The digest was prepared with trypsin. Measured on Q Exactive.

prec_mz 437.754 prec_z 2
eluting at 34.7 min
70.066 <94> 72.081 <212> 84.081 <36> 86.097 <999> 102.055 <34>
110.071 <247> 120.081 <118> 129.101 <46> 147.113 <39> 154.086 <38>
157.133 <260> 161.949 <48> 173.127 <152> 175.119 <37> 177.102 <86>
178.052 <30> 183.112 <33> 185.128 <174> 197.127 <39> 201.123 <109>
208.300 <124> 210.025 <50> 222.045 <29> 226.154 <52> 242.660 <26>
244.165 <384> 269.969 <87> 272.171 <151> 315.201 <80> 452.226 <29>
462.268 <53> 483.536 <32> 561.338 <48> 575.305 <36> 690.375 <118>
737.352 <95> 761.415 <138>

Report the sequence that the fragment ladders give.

A neutral mass of 873.493 Da follows from the precursor at m/z 437.754 with charge 2+.

y ions: C-terminus first, starting mass water plus a proton (19.018):
y1 147.113: +128.095 = K
y2 244.165: +97.052 = P
y3 315.201: +71.036 = A
y4 462.268: +147.067 = F
y5 561.338: +99.070 = V
y6 690.375: +129.037 = E
y7 761.415: +71.040 = A
Beyond the last y ion, up to the whole peptide (MH+): 113.09 = L/I

Match = LAEVFAPK, mass (calc.) = 873.496 Da. Note that the steps do not separate L from I.

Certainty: 99%
Annotation:
70.066: Imm-P
72.081: Imm-V
84.081: Imm-K-NH3
86.097: Imm-L/I
102.055: Imm-E
120.081: Imm-F
129.101: y1-H2O
147.113: y1
157.133: a2
185.128: b2
226.154: y2-H2O
244.165: y2
315.201: y3
462.268: y4
561.338: y5
690.375: y6
761.415: y7